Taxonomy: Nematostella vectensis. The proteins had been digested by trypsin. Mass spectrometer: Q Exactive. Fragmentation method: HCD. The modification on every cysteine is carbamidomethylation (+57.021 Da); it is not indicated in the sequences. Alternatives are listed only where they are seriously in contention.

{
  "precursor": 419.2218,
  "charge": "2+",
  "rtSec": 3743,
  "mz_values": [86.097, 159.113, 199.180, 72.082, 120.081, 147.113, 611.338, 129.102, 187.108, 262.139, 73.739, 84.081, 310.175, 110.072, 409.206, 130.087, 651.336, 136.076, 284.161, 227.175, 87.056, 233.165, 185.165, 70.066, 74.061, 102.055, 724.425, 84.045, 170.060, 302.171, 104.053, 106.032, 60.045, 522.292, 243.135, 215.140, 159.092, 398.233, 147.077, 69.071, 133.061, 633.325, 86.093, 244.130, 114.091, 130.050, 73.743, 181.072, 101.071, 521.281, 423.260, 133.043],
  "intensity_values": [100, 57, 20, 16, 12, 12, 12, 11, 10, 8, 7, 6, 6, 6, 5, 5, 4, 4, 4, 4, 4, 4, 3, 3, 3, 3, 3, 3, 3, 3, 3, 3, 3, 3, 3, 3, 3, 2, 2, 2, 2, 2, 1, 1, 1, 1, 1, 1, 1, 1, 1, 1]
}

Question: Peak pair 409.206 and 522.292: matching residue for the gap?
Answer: Delta = 113.086; match: leucine or isoleucine (L/I) (residue mass 113.084).

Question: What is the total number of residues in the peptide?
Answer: The peptide has 7 residues.

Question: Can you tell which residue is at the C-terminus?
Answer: Lysine, written K.

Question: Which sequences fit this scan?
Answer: SVELFDK (0.99)

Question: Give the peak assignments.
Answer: 147.113 [y1], 262.139 [y2], 409.206 [y3], 522.292 [y4], 651.336 [y5], 187.108 [b2], 129.102 [y1-18], 130.087 [y1-17], 244.130 [y2-18], 633.325 [y5-18], 60.045 [a1], 159.113 [a2], 215.140 [internal EL-28], 243.135 [internal EL], 72.082 [immonium V], 84.045 [immonium E-18], 84.081 [immonium K-17], 86.097 [immonium L/I], 102.055 [immonium E], 120.081 [immonium F]